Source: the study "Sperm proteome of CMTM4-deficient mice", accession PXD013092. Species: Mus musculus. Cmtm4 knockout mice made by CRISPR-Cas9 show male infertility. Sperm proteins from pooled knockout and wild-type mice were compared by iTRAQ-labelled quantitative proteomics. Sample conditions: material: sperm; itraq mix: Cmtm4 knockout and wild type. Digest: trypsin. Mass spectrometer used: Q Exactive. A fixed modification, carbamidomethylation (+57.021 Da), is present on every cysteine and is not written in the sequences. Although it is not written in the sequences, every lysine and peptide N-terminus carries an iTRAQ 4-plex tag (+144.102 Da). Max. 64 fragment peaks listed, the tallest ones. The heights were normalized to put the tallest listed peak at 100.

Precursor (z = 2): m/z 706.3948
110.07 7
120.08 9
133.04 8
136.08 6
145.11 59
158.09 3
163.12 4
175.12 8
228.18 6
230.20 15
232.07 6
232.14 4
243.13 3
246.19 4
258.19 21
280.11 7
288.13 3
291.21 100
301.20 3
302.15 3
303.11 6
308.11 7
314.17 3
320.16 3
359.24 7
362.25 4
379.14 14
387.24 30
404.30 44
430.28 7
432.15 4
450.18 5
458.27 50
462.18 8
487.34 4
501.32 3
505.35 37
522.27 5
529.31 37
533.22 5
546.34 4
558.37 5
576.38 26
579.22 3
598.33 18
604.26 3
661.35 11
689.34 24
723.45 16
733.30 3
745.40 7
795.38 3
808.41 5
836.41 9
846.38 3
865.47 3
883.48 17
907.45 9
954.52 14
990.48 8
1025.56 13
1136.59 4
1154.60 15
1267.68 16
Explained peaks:
291.21 → y(1) +K
404.30 → y(2) +I
505.35 → y(3) +T
576.38 → y(4) +A
723.45 → y(5) +F
883.48 → y(6) +C
954.52 → y(7) +A
1025.56 → y(8) +A
1154.60 → y(9) +E
258.19 → b(1) +I
387.24 → b(2) +E
458.27 → b(3) +A
529.31 → b(4) +A
689.34 → b(5) +C
836.41 → b(6) +F
907.45 → b(7) +A
487.34 → y(3)-H2O
558.37 → y(4)-H2O
865.47 → y(6)-H2O
1136.59 → y(9)-H2O
990.48 → b(8)-H2O
230.20 → a(1)
359.24 → a(2)
430.28 → a(3)
501.32 → a(4)
661.35 → a(5)
808.41 → a(6)
232.07 → internal AC
280.11 → internal CF-CO
302.15 → internal FAT-H2O
303.11 → internal AAC
308.11 → internal CF
320.16 → internal FAT
379.14 → internal ACF
432.15 → internal EAAC
450.18 → internal AACF
120.08 → immonium F
133.04 → immonium C(cam)
145.11 → tag ion
Candidate peptides:
  IEAACFATIK (0.99)
Modified residues: only the fixed ones
Calculated monoisotopic mass: 1410.7785 Da
Intensity explained: 83%
Bonds covered: 9 of 9
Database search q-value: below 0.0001
From protein: Isocitrate dehydrogenase [NAD] subunit alpha, mitochondrial (Idh3a, Q9D6R2)
Position in protein: 327-336